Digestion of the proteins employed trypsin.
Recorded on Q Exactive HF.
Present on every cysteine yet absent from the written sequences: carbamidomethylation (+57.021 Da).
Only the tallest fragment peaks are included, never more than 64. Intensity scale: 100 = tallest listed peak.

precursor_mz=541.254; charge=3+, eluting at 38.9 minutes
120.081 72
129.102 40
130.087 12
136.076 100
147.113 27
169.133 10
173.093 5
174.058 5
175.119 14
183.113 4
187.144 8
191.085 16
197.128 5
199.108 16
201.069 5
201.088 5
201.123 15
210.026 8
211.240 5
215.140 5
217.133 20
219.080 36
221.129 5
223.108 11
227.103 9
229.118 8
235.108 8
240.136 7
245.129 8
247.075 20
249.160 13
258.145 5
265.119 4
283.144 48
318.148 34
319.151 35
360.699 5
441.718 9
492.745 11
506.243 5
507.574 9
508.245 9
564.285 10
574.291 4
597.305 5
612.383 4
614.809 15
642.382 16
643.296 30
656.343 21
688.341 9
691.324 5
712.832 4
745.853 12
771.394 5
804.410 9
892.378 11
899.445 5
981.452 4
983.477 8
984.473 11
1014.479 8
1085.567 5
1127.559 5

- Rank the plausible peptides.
  MDFTLDQKHEMAR
Match probability: 0.99

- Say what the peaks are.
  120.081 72 imm(F)
129.102 40 unassigned
130.087 12 unassigned
136.076 100 unassigned
147.113 27 unassigned
169.133 10 unassigned
173.093 5 unassigned
174.058 5 unassigned
175.119 14 y1
183.113 4 unassigned
187.144 8 unassigned
191.085 16 unassigned
197.128 5 unassigned
199.108 16 unassigned
201.069 5 unassigned
201.088 5 unassigned
201.123 15 unassigned
210.026 8 unassigned
211.240 5 unassigned
215.140 5 unassigned
217.133 20 unassigned
219.080 36 a2
221.129 5 unassigned
223.108 11 unassigned
227.103 9 unassigned
229.118 8 unassigned
235.108 8 unassigned
240.136 7 unassigned
245.129 8 unassigned
247.075 20 b2
249.160 13 unassigned
258.145 5 unassigned
265.119 4 unassigned
283.144 48 unassigned
318.148 34 unassigned
319.151 35 unassigned
360.699 5 unassigned
441.718 9 y7-NH3++
492.745 11 unassigned
506.243 5 y4
507.574 9 unassigned
508.245 9 unassigned
564.285 10 y9++
574.291 4 unassigned
597.305 5 unassigned
612.383 4 unassigned
614.809 15 y10++
642.382 16 unassigned
643.296 30 y5
656.343 21 unassigned
688.341 9 y11++
691.324 5 unassigned
712.832 4 unassigned
745.853 12 y12++
771.394 5 y6
804.410 9 unassigned
892.378 11 unassigned
899.445 5 y7
981.452 4 unassigned
983.477 8 unassigned
984.473 11 unassigned
1014.479 8 y8
1085.567 5 unassigned
1127.559 5 y9

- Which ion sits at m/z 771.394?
  That's y6 at m/z 771.394, in other words the last 6 residues (KHEMAR), charge 1+.

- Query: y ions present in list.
  y1, y4, y5, y6, y7, y8, y9, y10, y11 and y12.